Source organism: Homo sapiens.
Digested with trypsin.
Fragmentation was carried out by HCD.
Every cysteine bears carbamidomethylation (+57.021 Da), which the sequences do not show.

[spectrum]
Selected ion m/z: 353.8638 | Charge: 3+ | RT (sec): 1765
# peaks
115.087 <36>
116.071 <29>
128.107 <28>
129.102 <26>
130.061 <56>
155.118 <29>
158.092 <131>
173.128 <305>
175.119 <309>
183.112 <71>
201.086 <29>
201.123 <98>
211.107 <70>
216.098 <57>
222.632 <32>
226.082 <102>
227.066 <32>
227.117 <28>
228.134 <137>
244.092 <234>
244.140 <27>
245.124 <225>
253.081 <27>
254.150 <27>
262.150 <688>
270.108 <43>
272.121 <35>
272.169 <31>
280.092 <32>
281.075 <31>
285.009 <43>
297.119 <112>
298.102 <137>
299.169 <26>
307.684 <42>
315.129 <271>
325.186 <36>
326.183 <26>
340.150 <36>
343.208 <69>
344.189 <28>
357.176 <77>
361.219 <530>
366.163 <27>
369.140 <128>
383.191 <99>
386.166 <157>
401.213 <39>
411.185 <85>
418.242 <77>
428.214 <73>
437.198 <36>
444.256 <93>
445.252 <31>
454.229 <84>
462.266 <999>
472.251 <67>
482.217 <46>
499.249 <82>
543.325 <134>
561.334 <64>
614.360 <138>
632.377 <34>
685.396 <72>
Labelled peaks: 462.266 -> y4; 262.150 -> y2; 361.219 -> y3; 175.119 -> y1; 173.128 -> internal VT-CO; 315.129 -> internal NEA; 244.092 -> internal NE; 245.124 -> y2-NH3; 386.166 -> internal NEAA; 614.360 -> y6-H2O; 228.134 -> b2; 543.325 -> y5-H2O; 158.092 -> y1-NH3; 297.119 -> internal NEA-H2O; 226.082 -> internal NE-H2O; 201.123 -> internal VT; 444.256 -> y4-H2O; 411.185 -> b4-NH3; 499.249 -> b5; 357.176 -> b3; 428.214 -> b4; 685.396 -> y7-H2O; 183.112 -> internal VT-H2O; 211.107 -> b2-NH3; 343.208 -> y3-H2O; 561.334 -> y5; 216.098 -> internal NE-CO; 307.684 -> y6-H2O 2+; 340.150 -> b3-NH3; 272.121 -> internal EAA; 632.377 -> y6; 222.632 -> y4-H2O 2+; 272.169 -> y5-H2O 2+; 201.086 -> internal EA; 344.189 -> y3-NH3; 244.140 -> y2-H2O
Top hit: LNEAAVTVSR
P(correct): 99%
PTMs: none; Chemical formula: C44H78N14O16; Calculated mass: 1058.5720 Da; Error: -2.3 ppm; Share of listed intensity explained: 81%; Backbone bonds with an ion: 8 of 9; Neutral mass: 1058.570 Da; Order not fixed by the main ion series: L1-N2